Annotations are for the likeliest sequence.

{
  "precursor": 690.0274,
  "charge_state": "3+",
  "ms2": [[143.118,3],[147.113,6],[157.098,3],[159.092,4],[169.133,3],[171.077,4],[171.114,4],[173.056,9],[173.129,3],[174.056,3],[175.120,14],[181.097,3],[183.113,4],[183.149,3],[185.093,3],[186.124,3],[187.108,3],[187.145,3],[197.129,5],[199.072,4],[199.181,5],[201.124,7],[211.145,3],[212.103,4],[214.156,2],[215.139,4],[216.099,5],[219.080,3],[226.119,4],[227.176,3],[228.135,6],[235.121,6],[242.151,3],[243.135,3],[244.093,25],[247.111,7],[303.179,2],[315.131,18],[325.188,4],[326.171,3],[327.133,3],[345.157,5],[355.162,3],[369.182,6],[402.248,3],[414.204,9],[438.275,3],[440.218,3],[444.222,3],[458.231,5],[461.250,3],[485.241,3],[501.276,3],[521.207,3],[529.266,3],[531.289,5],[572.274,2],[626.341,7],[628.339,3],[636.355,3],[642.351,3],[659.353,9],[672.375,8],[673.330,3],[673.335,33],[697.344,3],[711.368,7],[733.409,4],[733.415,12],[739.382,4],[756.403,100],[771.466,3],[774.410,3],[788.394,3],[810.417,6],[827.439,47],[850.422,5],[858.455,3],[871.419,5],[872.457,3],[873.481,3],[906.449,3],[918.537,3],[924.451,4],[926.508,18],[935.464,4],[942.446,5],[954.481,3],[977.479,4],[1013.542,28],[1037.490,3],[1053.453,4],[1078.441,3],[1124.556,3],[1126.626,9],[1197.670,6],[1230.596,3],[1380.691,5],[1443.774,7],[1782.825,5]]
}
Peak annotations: 175.120 -> y1 +R | 303.179 -> y2 +Q | 402.248 -> y3 +V | 531.289 -> y4 +E | 659.353 -> y5 +Q | 756.403 -> y6 +P | 827.439 -> y7 +A | 926.508 -> y8 +V | 1013.542 -> y9 +S | 1126.626 -> y10 +L | 1197.670 -> y11 +A | 173.056 -> b2 +DG | 244.093 -> b3 +A | 315.131 -> b4 +A | 414.204 -> b5 +V | 485.241 -> b6 +A | 572.274 -> b7 +S | 871.419 -> b10 +GEI | 739.382 -> y6-NH3 | 810.417 -> y7-NH3 | 924.451 -> b11-H2O | 1124.556 -> b13-H2O | 216.099 -> a3 | 143.118 -> internal AV-CO | 171.114 -> internal AV | 173.129 -> internal LS-CO | 183.113 -> internal LS-H2O | 187.108 -> internal SV | 201.124 -> internal LS | 215.139 -> internal EI-CO | 226.119 -> internal PQ | 228.135 -> internal VQ | 242.151 -> internal AAV | 243.135 -> internal EI | 355.162 -> internal PQE
Leading candidate: DGAAVASGEIALSVAPQEVQR
Match confidence: secure
Molecular formula: C87H146N26O32
Intensity explained: 58%
Backbone bonds with an ion: 17 of 20
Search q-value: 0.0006
Protein: Beta-galactosidase (lacZ, A0A7H8UJY5)
Measured neutral mass: 2067.060 Da
Order not fixed by the main ion series: D1-G2, G8-I10

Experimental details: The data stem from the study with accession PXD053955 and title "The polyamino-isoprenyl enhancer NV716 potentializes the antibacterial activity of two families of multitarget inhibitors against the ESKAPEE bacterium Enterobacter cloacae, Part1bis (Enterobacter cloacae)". Sample source (organism): Enterobacter cloacae. Experimental condition: strain: ATCC 23355; material: cell lysate; extract: streptavidin enrichment of click-labelled proteins. Protein digestion was performed with trypsin. The data come from Q Exactive Plus. Where isotope peaks gave a fragment's charge, it was converted to its singly charged m/z.